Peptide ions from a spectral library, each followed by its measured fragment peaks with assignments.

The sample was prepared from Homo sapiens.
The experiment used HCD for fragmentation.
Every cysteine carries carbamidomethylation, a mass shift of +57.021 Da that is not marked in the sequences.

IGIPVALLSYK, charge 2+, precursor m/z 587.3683
(120.081,7)
(129.103,11) y1-H2O
(130.087,4) y1-NH3
(136.076,13) immonium Y
(143.119,3) a2
(147.114,8) y1
(159.092,9)
(169.134,25) int PV-CO
(171.077,9)
(171.113,15) b2
(175.120,9)
(197.129,13) int PV
(199.181,3) int LL-CO
(201.124,3) int LS
(219.081,40)
(227.176,4) int LL
(229.065,2)
(229.101,4)
(229.120,11)
(232.005,2)
(239.176,3)
(245.128,2)
(247.075,51)
(247.105,2)
(255.021,3)
(256.005,3)
(258.146,3)
(268.167,13) int GIP
(274.015,10)
(284.011,4)
(284.198,4) b3
(310.179,4) y2
(315.137,4)
(328.172,12)
(342.147,2)
(344.145,15)
(353.257,2) a4
(360.161,19)
(381.254,14) b4
(397.211,9) y3
(411.222,2)
(441.260,2)
(445.773,57) y8²⁺
(453.978,2)
(455.970,4)
(465.966,2)
(475.188,24)
(494.335,4) int PVALL
(500.255,2)
(510.296,8) y4
(581.375,4)
(613.342,3)
(615.312,4)
(623.382,12) y5
(694.417,46) y6
(696.377,2)
(715.295,4)
(793.480,17) y7
(794.495,9)
(818.435,3)
(872.543,3) y8-H2O
(890.537,100) y8
(910.499,2)
(1061.661,4)
P(correct): 0.99

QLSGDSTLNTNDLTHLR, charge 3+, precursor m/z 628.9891
(101.072,22) a1
(110.072,12) immonium H
(117.067,10) int SG-CO
(129.066,23)
(141.066,13)
(145.061,28) int SG
(169.134,15)
(171.077,11)
(175.120,49) y1
(188.104,10) int NT-CO
(196.145,29)
(197.129,96)
(205.098,11)
(205.101,12)
(214.156,99) a2
(216.099,14) int NT
(224.140,17) b2-H2O
(225.124,30) b2-NH3
(228.135,12) int LN
(242.151,25) b2
(260.088,52) int SGD
(284.161,10)
(288.204,27) y2
(294.146,19)
(312.156,19) b3-NH3
(329.183,10) b3
(351.167,13)
(412.148,11)
(425.263,46) y3
(430.159,12)
(447.257,12)
(466.195,10)
(483.221,16) b5-H2O
(484.206,20) b5-NH3
(485.261,12) y8²⁺
(526.312,88) y4
(533.769,11) y9-NH3²⁺
(542.283,22) y9²⁺
(543.243,11)
(570.254,12) b6-H2O
(571.238,10) b6-NH3
(598.825,12) y10²⁺
(639.396,53) y5
(649.349,13) y11²⁺
(653.292,30)
(671.302,42) b7-H2O
(672.359,44)
(692.865,27) y12²⁺
(730.314,20)
(750.380,10) y13²⁺
(754.424,64) y6
(771.355,14)
(778.890,14) y14²⁺
(784.387,30) b8-H2O
(822.406,31) y15²⁺
(835.886,10)
(868.467,72) y7
(898.430,20) b9-H2O
(955.492,29)
(969.515,74) y8
(1065.547,13) y9-H2O
(1066.530,32) y9-NH3
(1083.558,100) y9
(1196.643,24) y10
P(correct): 0.99

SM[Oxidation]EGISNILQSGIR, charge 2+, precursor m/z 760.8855
(136.038,9)
(136.075,2)
(137.046,2)
(143.081,5)
(153.065,7)
(154.049,24)
(171.075,11) b2-CH4SO
(175.118,11) y1
(200.037,12)
(217.063,5) b2-H2O
(218.047,6)
(235.073,26) b2
(254.149,2)
(277.083,3) int M[Oxidation]E
(282.107,2)
(300.119,8) b3-CH4SO
(300.148,2)
(303.134,2)
(315.165,2) int ISN
(322.102,2)
(334.104,3) int M[Oxidation]EG
(345.221,7) y3
(346.106,2) b3-H2O
(357.139,10) b4-CH4SO
(362.100,2)
(364.115,8) b3
(369.175,2)
(403.125,7) b4-H2O
(421.135,18) b4
(424.216,2)
(432.192,2)
(432.253,26) y4
(438.950,3)
(452.209,5)
(470.222,2) b5-CH4SO
(473.135,2)
(506.224,12) a5
(516.208,6) b5-H2O
(534.222,6) b5
(542.301,5) y5-H2O
(543.286,7) y5-NH3
(560.312,26) y5
(656.367,2) y6-NH3
(673.395,53) y6
(686.417,2)
(700.258,2)
(718.269,2) b7-NH3
(719.880,2)
(728.884,2) parent-CH4SO²⁺
(743.361,2)
(786.475,21) y7
(803.362,2)
(848.371,2) b8
(900.519,25) y8
(969.544,2) y9-H2O
(970.529,5) y9-NH3
(987.553,100) y9
(1100.628,17) y10
(1140.635,2) y11-NH3
(1157.655,27) y11
(1218.303,2)
(1268.695,5) y12-H2O
(1269.698,5) y12-H2O iso1
(1286.700,26) y12
P(correct): 0.99